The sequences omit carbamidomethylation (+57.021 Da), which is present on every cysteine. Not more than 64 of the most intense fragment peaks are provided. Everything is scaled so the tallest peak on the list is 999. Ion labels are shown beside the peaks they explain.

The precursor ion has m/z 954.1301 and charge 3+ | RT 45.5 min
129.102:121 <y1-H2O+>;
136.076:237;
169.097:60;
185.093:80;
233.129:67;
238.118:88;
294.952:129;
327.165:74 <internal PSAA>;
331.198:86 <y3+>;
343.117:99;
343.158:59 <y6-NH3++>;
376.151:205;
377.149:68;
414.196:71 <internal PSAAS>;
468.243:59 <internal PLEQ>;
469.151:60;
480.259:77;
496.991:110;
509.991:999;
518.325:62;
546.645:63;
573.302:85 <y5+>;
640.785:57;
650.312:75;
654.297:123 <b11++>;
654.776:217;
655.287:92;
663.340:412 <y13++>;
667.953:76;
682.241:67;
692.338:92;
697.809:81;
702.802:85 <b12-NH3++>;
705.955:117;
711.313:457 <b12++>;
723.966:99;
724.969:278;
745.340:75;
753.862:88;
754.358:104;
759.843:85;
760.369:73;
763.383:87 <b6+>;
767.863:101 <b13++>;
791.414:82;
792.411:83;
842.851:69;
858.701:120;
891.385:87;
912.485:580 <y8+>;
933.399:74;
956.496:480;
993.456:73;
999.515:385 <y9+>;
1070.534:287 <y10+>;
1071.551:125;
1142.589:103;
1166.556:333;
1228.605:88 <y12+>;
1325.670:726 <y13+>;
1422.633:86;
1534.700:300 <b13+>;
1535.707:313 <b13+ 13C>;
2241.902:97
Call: LPQWTHPNSMDNLPSAASPLEQNPSK at M+1 - highly likely, 90%
PTMs: none
Molecular formula: C124H191N35O41S
Calculated monoisotopic mass: 2858.3657 Da
Cleavages seen: 10 of 25

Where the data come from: Material from Homo sapiens was analysed. Cleaved with trypsin. The method of fragmentation was HCD.